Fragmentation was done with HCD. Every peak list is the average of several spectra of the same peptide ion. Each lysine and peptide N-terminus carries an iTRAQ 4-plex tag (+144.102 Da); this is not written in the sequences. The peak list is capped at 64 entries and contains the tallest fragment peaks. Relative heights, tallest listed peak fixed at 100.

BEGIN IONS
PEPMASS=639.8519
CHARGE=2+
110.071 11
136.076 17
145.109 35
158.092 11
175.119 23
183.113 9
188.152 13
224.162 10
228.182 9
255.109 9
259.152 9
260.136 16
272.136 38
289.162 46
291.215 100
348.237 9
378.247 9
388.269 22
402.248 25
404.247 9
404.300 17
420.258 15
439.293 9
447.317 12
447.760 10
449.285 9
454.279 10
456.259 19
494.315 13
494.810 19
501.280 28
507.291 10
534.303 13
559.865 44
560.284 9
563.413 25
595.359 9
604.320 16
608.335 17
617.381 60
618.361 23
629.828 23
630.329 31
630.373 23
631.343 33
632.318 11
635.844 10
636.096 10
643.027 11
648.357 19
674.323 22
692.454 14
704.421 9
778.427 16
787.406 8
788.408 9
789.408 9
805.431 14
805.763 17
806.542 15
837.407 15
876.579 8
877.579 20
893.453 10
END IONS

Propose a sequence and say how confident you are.
1) QIDMLNEK, probability 99%

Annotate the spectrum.
291.215 -> y1 | 420.258 -> y2 | 534.303 -> y3 | 778.427 -> y5 | 893.453 -> y6 | 501.280 -> b3 | 632.318 -> b4 | 402.248 -> y2-H2O | 604.320 -> a4 | 631.343 -> parent-NH3++ | 145.109 -> intact tag

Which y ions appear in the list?
y1, y2, y3, y5 and y6.

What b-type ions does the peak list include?
b3 and b4.